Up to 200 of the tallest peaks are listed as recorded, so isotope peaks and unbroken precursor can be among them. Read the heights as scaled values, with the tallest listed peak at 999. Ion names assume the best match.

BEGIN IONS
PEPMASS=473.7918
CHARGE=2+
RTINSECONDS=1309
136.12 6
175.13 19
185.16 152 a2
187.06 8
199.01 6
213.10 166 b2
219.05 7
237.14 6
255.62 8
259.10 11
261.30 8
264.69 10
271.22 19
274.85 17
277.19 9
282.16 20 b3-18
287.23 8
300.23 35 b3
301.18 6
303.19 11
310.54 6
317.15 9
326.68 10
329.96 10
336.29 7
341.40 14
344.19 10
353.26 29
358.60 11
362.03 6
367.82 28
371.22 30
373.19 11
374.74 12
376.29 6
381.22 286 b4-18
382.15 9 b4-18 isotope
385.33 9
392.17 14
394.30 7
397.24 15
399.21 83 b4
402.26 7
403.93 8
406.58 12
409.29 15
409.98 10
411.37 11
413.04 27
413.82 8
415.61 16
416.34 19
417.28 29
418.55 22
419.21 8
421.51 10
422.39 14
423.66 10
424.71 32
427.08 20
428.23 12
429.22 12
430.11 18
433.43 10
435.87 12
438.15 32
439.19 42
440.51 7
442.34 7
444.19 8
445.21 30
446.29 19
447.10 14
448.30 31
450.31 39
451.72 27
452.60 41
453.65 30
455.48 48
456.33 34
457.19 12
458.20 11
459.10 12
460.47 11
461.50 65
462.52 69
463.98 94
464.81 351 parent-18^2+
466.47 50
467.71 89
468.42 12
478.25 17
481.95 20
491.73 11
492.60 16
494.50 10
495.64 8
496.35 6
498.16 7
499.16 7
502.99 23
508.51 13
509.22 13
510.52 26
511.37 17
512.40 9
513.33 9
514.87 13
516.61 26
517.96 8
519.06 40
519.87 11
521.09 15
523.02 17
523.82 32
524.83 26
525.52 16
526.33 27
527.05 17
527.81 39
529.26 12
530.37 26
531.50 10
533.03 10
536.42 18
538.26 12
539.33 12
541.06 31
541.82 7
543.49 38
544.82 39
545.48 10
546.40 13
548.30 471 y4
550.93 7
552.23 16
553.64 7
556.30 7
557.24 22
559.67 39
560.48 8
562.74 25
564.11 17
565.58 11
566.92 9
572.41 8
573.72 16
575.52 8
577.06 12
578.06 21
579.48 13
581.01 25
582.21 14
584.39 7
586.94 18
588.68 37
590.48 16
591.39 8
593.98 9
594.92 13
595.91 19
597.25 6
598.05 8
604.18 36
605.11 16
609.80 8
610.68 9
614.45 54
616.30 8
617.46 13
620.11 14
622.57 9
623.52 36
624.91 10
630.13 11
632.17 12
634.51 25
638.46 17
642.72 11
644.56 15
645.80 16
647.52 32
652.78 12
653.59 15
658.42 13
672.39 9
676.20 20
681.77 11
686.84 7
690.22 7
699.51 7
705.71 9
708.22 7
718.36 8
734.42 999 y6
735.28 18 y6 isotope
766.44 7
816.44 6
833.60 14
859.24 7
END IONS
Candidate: LVSVPIYR (very strong, 98%)
Modifications: none | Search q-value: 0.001 | Taxon: Mesomycoplasma hyopneumoniae | Residues whose order the peaks leave open: L1-V2, P5-R8

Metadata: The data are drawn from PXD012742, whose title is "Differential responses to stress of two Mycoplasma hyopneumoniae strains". Organisms in this study: Mesomycoplasma hyopneumoniae J and Mesomycoplasma hyopneumoniae 7448. Recorded for this sample: strain: 7448; treatment: control (no stress). Proteolytic enzyme: trypsin. Instrument: LTQ Orbitrap Elite, CID. Expect fragment mass errors of up to 0.5 m/z.